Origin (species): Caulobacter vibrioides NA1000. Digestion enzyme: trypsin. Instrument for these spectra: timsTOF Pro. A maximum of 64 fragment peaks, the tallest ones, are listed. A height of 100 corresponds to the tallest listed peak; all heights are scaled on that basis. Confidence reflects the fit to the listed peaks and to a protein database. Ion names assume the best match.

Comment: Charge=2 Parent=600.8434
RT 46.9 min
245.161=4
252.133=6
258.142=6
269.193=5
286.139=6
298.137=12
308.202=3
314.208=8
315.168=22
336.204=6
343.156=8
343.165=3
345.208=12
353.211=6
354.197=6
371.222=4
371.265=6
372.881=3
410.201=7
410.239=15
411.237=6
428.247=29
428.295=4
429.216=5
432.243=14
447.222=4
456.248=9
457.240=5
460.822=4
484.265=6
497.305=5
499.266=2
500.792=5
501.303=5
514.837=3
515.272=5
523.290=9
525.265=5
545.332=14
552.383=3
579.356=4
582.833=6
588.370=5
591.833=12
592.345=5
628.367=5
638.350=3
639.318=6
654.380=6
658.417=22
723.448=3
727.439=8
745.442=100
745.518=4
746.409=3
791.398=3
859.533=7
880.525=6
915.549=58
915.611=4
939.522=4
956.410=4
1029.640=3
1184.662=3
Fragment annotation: {"345.21": "y3", "432.24": "y4", "545.33": "y5", "658.42": "y6", "745.44": "y7", "915.55": "y9", "286.14": "b3", "343.17": "b4", "456.25": "b5", "727.44": "y7-H2O", "525.27": "b6-H2O", "638.35": "b7-H2O", "939.52": "b10-H2O", "258.14": "a3", "315.17": "a4", "428.25": "a5", "591.83": "prec-H2O^2", "314.21": "internal ISI"}
Best hit: N[Deamidated]GLGISILSTPK, probability 0.98
PTMs: deamidation on N1 | Chemical formula: C53H93N13O18 | Calculated monoisotopic mass: 1199.6762 Da | Mass error: -3.3 ppm | Share of listed intensity explained: 58% | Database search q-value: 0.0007 | Order taken from the database: N1-L3, T10-K12